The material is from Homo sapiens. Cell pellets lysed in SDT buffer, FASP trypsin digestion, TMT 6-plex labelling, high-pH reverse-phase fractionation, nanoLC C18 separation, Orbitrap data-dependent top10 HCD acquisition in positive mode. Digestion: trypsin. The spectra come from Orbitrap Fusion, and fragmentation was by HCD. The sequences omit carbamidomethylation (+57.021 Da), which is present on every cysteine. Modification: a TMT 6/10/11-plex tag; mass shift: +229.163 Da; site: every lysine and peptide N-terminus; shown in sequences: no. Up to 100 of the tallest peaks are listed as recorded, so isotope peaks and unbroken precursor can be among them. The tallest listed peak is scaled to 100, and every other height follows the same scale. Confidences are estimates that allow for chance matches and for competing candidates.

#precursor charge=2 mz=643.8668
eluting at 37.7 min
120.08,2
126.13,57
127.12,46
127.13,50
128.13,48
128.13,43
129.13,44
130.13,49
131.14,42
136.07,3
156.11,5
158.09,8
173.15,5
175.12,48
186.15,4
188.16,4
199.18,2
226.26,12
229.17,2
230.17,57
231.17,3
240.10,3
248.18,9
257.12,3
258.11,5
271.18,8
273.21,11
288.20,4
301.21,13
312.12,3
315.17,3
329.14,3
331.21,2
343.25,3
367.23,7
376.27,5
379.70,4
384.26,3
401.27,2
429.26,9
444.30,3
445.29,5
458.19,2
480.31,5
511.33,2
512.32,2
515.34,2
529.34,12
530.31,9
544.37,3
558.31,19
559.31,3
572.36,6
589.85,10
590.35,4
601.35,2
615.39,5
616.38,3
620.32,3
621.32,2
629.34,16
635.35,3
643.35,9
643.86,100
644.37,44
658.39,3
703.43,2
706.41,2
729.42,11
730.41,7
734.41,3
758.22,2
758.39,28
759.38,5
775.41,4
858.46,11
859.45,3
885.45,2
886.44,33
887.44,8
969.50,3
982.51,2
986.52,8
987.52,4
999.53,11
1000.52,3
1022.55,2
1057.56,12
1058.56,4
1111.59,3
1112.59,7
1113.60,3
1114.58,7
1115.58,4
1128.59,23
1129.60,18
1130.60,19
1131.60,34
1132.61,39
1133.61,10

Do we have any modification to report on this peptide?
No, none.

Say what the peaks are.
tag reporter (126.13); tag reporter (127.12); tag reporter (127.13); tag reporter (128.13); tag reporter (128.13); tag reporter (129.13); tag reporter (130.13); tag reporter (131.14); y1-NH3 (158.09); y1 (175.12); tag ion (230.17); tag ion isotope (231.17); internal QE-H2O (240.10); internal QE (258.11); y2-NH3 (271.18); a1 (273.21); y2 (288.20); b1 (301.21); internal QEA (329.14); y3-NH3 (384.26); a2 (401.27); b2 (429.26); y4-H2O (511.33); y4-NH3 (512.32); y4 (529.34); a3 (530.31); b3 (558.31); b3 isotope (559.31); b4 (629.34); p-NH3 2+ (635.35); p 2+ (643.86); p 2+ isotope (644.37); y5 (658.39); y6 (729.42); b5 (758.39); y7 (858.46); b6 (886.44); b6 isotope (887.44); y8-NH3 (969.50); y8 (986.52); b7 (999.53)

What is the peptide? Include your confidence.
* AQEAEQLLR [99%]

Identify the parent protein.
Laminin subunit beta-2 (LAMB2, P55268), residues 1695 to 1703.

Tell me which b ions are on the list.
b1, b2, b3, b4, b5, b6 and b7.

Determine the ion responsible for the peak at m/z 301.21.
The peak at m/z 301.21 is b1: the first residue (A), charge 1+.

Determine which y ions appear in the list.
y1, y2, y4, y5, y6, y7 and y8.